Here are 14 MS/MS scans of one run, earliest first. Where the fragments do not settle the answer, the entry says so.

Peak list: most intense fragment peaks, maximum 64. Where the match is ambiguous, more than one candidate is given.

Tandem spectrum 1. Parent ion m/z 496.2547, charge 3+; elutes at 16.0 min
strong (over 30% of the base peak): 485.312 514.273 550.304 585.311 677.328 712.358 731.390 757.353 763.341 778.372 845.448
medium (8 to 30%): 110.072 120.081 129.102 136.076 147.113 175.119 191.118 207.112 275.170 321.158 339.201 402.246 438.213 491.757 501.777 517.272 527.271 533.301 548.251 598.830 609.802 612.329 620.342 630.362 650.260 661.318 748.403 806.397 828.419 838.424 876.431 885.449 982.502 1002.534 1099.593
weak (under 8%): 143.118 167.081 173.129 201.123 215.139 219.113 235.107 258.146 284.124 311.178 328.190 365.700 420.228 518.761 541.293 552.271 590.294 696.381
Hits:
- EMVAAHNTLDNLR as its M+3 isotope: 0.99
Formula: C61H102N20O21S; Bonds covered: 8 of 12; Protein match: Uncharacterized protein (PPAR00522_LOCUS12654, A0A7S0YFB7)
Peak labels:
175.119  y1
402.246  y3
517.272  y4
630.362  y5
845.448  y7
982.502  y8
491.757  y8^2
527.271  y9^2
612.329  y11^2
828.419  y7-17
518.761  y9-17^2
110.072  immonium H

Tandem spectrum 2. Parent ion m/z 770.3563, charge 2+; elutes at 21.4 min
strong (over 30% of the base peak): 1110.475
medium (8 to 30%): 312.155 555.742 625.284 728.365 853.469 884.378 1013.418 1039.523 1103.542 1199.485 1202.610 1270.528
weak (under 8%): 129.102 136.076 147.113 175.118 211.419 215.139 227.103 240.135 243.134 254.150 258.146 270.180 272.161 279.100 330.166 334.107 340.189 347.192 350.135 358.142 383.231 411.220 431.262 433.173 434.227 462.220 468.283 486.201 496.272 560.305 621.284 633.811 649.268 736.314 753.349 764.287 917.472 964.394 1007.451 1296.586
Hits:
- LESVPEMQYDAEK as its M+1 isotope: 0.99
Formula: C66H103N15O25S; Bonds covered: 10 of 12; Protein match: Long-chain-fatty-acid--CoA ligase (PPAR00522_LOCUS1212, A0A7S0UJY6)
Peak labels:
147.113  y1
347.192  y3
462.220  y4
625.284  y5
753.349  y6
884.378  y7
1013.418  y8
1110.475  y9
555.742  y9^2
1296.586  y11
243.134  b2
330.166  b3
129.102  y1-18
258.146  y2-18
736.314  y6-17
312.155  b3-18
411.220  b4-18
215.139  a2
227.103  internal PE
279.100  internal YD
350.135  internal YDA
358.142  internal PEM
486.201  internal PEMQ
649.268  internal PEMQY
764.287  internal PEMQYD
136.076  immonium Y

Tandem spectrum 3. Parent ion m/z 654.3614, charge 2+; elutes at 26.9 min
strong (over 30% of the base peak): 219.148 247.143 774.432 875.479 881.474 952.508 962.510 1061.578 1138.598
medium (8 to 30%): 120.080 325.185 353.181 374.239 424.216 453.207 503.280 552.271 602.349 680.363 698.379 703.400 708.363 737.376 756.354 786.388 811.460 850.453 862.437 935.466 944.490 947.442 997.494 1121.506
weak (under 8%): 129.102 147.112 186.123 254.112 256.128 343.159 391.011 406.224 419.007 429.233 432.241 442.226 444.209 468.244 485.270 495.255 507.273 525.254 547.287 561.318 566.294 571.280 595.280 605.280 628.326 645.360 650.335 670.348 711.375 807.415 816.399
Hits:
- APSVAGGFLTSATK as its M+1 isotope: 0.90
Formula: C58H95N15O19; Bonds covered: 7 of 13
Peak labels:
147.112  y1
406.224  y4
507.273  y5
881.474  y9
952.508  y10
1138.598  y12
256.128  b3
129.102  y1-18
602.349  y6-18
807.415  y8-17
432.241  y9-18^2
935.466  y10-17
468.244  y10-17^2
120.080  immonium F

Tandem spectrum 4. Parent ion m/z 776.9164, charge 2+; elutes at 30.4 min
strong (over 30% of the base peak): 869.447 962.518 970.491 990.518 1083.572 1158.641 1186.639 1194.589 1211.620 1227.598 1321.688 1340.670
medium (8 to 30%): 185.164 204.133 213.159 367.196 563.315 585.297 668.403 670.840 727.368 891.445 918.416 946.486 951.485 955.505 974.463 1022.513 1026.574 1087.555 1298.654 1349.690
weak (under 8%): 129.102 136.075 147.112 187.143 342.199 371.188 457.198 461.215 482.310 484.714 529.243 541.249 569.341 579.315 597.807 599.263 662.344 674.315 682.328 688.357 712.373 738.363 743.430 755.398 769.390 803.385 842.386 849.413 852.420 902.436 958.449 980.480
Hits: not identified

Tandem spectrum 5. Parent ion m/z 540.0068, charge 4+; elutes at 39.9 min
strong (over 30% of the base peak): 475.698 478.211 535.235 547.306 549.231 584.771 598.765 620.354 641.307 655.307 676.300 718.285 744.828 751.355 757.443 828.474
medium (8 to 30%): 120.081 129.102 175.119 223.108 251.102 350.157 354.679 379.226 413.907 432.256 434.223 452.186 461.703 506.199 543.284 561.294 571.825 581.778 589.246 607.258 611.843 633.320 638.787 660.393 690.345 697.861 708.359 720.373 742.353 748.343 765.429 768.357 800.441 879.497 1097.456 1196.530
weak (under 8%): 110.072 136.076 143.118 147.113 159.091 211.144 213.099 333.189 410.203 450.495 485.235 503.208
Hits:
- VAAENALGGEFVLIQEGAHGH plus a calcium ion in place of two protons (+37.947 Da), site not determined: 0.40
Peak labels:
213.099  y2
350.157  y3
478.211  y5
607.258  y6
744.828  y14^2
485.235  b5
1097.456  b11
1196.530  b12
589.246  y6-18
718.285  y7-17
708.359  b8-18
143.118  a2
110.072  immonium H
120.081  immonium F

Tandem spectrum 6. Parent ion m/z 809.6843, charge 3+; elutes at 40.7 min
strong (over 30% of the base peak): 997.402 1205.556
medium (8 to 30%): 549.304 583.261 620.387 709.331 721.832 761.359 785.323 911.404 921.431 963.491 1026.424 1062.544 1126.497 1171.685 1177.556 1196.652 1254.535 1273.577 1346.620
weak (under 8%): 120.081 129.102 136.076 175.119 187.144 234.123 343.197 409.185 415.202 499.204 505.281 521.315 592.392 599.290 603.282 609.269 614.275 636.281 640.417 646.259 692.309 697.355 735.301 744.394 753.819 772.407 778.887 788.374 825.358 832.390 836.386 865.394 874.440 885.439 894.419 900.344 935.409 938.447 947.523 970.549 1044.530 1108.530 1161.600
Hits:
- NFFGSGAAAEGYGSIPDSDTFC[Carbamidomethyl]R as its M+1 isotope: 0.90
Formula: C105H148N28O37S; Bonds covered: 7 of 22; Protein match: Aminotransferase class I/classII large domain-containing protein (PPAR00522_LOCUS736, A0A7S0UML8)
Peak labels:
175.119  y1
583.261  y4
785.323  y6
900.344  y7
997.402  y8
499.204  y8^2
1254.535  y11
409.185  b3
735.301  b8-17
234.123  a2
120.081  immonium F
136.076  immonium Y

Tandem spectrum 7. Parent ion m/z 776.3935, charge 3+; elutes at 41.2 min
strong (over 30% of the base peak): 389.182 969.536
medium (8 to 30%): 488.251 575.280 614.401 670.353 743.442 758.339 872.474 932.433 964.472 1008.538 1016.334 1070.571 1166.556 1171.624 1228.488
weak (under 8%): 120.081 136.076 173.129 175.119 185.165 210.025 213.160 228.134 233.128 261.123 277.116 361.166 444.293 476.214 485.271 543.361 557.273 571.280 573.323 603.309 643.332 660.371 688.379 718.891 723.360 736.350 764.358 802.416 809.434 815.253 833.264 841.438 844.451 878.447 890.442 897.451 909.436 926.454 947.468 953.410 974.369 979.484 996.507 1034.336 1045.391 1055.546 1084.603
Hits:
- AANTFYLVNC[Carbamidomethyl]TTPEEAVVVAR as its M+2 isotope: 0.95
Formula: C102H161N27O33S; Bonds covered: 9 of 20; Protein match: Uncharacterized protein (PPAR00522_LOCUS11504, A0A7S0V208)
Peak labels:
175.119  y1
444.293  y4
543.361  y5
614.401  y6
743.442  y7
872.474  y8
969.536  y9
485.271  y9^2
1171.624  y11
723.360  y13^2
764.358  b7-17
120.081  immonium F
136.076  immonium Y

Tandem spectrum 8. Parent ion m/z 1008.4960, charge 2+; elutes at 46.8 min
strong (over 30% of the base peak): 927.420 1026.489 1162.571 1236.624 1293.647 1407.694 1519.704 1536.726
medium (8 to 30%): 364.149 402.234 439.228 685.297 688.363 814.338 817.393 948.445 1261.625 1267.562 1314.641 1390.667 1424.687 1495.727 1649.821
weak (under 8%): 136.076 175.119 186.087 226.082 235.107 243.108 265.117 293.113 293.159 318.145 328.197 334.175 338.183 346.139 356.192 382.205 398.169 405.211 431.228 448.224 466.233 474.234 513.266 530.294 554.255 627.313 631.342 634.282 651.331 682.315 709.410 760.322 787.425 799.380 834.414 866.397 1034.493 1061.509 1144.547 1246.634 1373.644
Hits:
- GQGIYAYVTLMEGTQPSAK as its M+2 isotope: 0.99
Formula: C89H140N22O29S; Bonds covered: 14 of 18; Protein match: acetate--CoA ligase (PPAR00522_LOCUS4459, A0A7S0UP38)
Peak labels:
402.234  y4
530.294  y5
631.342  y6
688.363  y7
817.393  y8
948.445  y9
1061.509  y10
1162.571  y11
1261.625  y12
1424.687  y13
1495.727  y14
186.087  b2
243.108  b3
356.192  b4
513.266  y5-17
799.380  y8-18
1144.547  y11-18
1407.694  y13-17
226.082  b3-17
338.183  b4-18
834.414  b8-18
328.197  a4
334.175  internal GIY
398.169  internal YAY
405.211  internal GIYA
136.076  immonium Y

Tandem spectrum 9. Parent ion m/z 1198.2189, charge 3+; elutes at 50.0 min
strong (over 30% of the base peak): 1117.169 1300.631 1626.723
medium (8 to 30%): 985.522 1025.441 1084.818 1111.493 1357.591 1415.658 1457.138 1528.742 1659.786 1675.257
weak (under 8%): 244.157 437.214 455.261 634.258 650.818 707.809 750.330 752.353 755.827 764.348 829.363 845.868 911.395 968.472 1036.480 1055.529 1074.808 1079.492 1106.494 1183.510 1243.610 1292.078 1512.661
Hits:
- TAAPPNQSLDYSENFLYMLDGGNSPNYRPNPK with a sodium ion in place of a proton (+21.982 Da); the site is not settled: 0.40
Peak labels:
455.261  y4
985.522  y8
1243.610  y11
1300.631  y12
650.818  y12^2
1415.658  y13
1528.742  y14
1659.786  y15
968.472  y17^2
1457.138  y25^2
1626.723  y28^2
1117.169  y29^3
1675.257  b30^2
1055.529  y9-17
1512.661  y26-17^2
750.330  b8-17
437.214  internal PPNQ

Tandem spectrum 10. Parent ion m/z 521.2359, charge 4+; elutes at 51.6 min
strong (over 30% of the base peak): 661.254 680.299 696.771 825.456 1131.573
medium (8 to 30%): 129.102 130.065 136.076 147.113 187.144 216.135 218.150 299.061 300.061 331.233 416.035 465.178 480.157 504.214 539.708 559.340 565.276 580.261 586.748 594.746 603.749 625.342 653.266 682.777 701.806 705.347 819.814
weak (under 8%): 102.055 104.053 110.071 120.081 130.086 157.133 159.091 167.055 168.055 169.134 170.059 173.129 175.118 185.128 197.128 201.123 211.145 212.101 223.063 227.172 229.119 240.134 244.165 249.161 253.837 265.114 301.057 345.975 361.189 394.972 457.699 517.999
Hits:
- SKYWDPVYEDAMDLIAK, carrying a calcium ion in place of two protons (+37.947 Da) at an undetermined site: 0.90
Protein match: Citrate synthase (PPAR00522_LOCUS15355, A0A6U0X887)
Peak labels:
147.113  y1
218.150  y2
331.233  y3
559.340  y5
701.806  y12^2
216.135  b2
565.276  b4
680.299  b5
603.749  b9^2
661.254  b10^2
696.771  b11^2
819.814  b13^2
129.102  y1-18
130.086  y1-17
201.123  y2-17
361.189  b3-18
594.746  b9-18^2
157.133  internal IA-28
169.134  internal PV-28
185.128  internal IA
197.128  internal PV
229.119  internal DL
465.178  internal YWD
104.053  immonium M
136.076  immonium Y
159.091  immonium W

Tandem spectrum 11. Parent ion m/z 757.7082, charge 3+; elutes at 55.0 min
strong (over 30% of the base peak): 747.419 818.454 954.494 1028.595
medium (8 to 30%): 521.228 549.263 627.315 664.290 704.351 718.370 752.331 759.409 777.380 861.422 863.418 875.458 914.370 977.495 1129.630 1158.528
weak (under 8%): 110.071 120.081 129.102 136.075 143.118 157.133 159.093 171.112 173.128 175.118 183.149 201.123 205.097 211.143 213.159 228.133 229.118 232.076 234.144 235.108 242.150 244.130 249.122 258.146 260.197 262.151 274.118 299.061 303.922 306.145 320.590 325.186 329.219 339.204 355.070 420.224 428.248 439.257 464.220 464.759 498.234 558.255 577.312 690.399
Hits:
- VSGIAVFGSTGSTESLLDEWSK as its M+1 isotope: 0.90
Formula: C100H156N24O36; Bonds covered: 9 of 21; Protein match: PCI domain-containing protein (PPAR00522_LOCUS5619, A0A7S0UQS6)
Peak labels:
234.144  y2
420.224  y3
549.263  y4
664.290  y5
777.380  y6
977.495  y8
244.130  b3
428.248  b5
818.454  b9
129.102  y1-18
863.418  y16-18^2
339.204  b4-18
242.150  internal GIA
258.146  internal SGI
120.081  immonium F
159.093  immonium W

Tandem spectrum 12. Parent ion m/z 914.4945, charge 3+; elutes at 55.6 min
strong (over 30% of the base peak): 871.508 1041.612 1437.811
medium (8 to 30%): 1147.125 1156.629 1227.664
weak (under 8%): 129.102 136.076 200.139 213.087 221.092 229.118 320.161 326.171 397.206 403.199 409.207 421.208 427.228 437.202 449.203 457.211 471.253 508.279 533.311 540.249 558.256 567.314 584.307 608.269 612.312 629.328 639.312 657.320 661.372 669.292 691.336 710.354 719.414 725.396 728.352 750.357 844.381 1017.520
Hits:
- YGVEPDIMTVAKPLAN[Deamidated]GLPIGAC[Carbamidomethyl]LLK: 0.90
Formula: C124H205N29O36S2; Bonds covered: 10 of 25; Protein match: Acetylornithine aminotransferase (A6XGV6)
Peak labels:
533.311  y4
661.372  y6
871.508  y8
1041.612  y10
1156.629  y11
1227.664  y12
1437.811  y14
719.414  y14^2
1147.125  y22^2
221.092  b2
320.161  b3
449.203  b4
129.102  y1-18
421.208  a4
200.139  internal AK
213.087  internal PD
229.118  internal VE
326.171  internal VEP
397.206  internal PLAN[Deamidated]
403.199  internal MTVA
457.211  internal PDIM
558.256  internal PDIMT
567.314  internal PLAN[Deamidated]GL
612.312  internal PIGAC[Carbamidomethyl]L
136.076  immonium Y

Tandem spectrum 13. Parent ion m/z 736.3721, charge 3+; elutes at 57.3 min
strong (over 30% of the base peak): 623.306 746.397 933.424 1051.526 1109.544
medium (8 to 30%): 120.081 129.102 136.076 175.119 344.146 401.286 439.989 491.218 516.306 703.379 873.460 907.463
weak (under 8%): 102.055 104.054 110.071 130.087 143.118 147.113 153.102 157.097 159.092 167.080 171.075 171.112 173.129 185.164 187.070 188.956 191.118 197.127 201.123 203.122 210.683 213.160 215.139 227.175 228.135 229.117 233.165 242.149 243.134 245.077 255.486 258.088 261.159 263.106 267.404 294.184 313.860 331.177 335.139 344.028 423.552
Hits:
- FVDEVIIGSPC[Carbamidomethyl]EITEDLIR as its M+2 isotope: 0.75
Peak labels:
175.119  y1
401.286  y3
516.306  y4
746.397  y6
623.306  y10^2
491.218  b4
703.379  b6
873.460  b8
143.118  internal IG-28
171.112  internal IG
185.164  internal VI-28
197.127  internal IT-18
201.123  internal EV-28
213.160  internal VI
215.139  internal IT
227.175  internal II
229.117  internal EV
243.134  internal EI
245.077  internal DE
258.088  internal PC[Carbamidomethyl]
344.146  internal VDE
102.055  immonium E
120.081  immonium F

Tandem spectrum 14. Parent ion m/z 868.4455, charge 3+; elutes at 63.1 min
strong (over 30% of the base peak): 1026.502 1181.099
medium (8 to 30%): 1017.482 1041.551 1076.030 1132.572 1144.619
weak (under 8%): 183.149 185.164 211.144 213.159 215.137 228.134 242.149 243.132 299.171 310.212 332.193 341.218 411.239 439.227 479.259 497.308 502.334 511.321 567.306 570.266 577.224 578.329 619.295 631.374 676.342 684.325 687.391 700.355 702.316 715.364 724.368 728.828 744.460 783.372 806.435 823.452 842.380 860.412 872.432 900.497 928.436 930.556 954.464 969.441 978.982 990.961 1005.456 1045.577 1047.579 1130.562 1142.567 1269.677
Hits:
- LEPIVPVHSSDSGAFDSVLELLTR with a sodium ion in place of a proton (+21.982 Da) (unlocalised): 0.40
Peak labels:
502.334  y4
631.374  y5
744.460  y6
930.556  y8
1045.577  y9
928.436  y17^2
1026.502  y19^2
1076.030  y20^2
1132.572  y21^2
1181.099  y22^2
243.132  b2
1017.482  y19-18^2
215.137  a2
183.149  internal PI-28
185.164  internal IV-28
211.144  internal PI
213.159  internal IV
310.212  internal PIV

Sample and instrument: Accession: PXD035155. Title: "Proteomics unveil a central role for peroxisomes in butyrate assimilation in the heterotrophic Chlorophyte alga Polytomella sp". Source species: Polytomella sp. SAG 198.80. Sample details: strain: SAG 198.80; material: cells; medium: HBP medium with butyrate (1 gC/L); time: exponential growth phase. For digestion, trypsin was used. Acquired on Q Exactive HF.